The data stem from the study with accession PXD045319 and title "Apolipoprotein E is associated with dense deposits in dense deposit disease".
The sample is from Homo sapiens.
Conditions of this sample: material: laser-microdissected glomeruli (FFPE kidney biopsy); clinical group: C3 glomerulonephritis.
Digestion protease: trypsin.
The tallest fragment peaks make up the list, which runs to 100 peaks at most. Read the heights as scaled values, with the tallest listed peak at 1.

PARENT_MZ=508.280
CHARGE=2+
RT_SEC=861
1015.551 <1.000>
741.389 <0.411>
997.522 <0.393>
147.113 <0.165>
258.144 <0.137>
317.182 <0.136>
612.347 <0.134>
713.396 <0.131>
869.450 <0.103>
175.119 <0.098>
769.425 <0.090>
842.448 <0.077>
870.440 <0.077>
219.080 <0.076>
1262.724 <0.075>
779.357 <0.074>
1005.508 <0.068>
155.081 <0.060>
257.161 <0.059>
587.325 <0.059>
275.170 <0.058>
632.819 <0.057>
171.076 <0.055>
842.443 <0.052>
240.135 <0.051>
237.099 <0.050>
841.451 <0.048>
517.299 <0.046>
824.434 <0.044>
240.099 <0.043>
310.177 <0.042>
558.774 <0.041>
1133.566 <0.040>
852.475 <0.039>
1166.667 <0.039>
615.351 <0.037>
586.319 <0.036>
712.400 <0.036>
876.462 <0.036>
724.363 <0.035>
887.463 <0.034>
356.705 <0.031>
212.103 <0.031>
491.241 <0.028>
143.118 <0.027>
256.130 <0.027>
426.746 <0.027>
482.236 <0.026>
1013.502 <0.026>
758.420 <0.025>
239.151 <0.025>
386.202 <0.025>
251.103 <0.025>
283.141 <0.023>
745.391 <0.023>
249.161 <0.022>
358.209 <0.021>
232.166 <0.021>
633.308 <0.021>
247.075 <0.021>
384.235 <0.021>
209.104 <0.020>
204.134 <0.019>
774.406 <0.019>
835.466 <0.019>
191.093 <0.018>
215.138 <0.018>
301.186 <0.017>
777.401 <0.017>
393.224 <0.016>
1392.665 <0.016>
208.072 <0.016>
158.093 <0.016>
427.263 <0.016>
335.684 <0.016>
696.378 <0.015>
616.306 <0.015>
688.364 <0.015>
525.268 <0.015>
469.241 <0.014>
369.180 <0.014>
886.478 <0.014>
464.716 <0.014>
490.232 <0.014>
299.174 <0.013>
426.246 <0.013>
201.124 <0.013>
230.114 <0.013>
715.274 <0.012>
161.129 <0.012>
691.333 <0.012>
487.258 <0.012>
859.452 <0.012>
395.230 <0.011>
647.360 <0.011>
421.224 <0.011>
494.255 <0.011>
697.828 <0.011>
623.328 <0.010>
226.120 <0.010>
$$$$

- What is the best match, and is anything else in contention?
  RVQDLEQK
How sure: 0.99

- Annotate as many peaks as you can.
  y1 (147.113), y2 (275.170), y4 (517.299), y7 (859.452), b3 (384.235), b5 (612.347), b6 (741.389), b7 (869.450), y2-H2O (257.161), y2-NH3 (258.144), y3-H2O (386.202), y7-H2O (841.451), y7-H2O^2+ (421.224), b2-NH3 (239.151), b4-NH3 (482.236), b6-NH3 (724.363), a6 (713.396), prec (1015.551)

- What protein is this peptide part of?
  Signal transducer and activator of transcription 3 (STAT3, P40763), residues 154 to 161.